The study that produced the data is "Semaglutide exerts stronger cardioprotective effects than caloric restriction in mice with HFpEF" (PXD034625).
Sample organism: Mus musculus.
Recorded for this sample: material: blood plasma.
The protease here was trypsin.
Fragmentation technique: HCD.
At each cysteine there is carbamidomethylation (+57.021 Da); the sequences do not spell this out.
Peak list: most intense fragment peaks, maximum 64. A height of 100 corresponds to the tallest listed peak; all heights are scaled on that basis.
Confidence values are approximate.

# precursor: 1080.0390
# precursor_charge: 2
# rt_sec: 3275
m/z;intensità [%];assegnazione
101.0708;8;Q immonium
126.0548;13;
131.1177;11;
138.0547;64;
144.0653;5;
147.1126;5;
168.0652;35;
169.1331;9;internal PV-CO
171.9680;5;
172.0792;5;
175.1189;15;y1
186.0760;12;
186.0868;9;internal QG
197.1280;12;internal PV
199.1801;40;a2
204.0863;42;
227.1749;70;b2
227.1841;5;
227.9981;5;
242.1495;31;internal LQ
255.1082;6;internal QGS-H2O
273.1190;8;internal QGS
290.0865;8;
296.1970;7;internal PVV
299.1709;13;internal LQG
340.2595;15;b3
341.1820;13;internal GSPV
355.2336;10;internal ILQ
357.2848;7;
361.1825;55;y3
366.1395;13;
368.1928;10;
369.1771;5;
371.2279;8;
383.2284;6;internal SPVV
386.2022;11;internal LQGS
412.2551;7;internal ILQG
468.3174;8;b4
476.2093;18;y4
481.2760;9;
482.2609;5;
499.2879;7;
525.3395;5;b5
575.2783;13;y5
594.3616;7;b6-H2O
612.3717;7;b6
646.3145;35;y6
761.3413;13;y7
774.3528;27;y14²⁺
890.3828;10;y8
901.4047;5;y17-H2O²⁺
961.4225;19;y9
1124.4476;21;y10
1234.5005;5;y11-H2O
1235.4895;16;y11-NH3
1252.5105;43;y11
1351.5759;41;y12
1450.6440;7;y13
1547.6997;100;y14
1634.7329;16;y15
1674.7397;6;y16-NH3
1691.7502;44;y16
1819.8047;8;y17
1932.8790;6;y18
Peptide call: IILQGSPVVQM[Dioxidation]AEDAVDGER, probable
Molecular formula: C90H151N25O34S
Precursor error: +2.7 ppm
Backbone bonds with an ion: 17 of 19
Protein: Complement C3 (C3, P01027)
Protein positions: 980-999
Organism: Mus musculus
Stretches of unproven order: G18-E19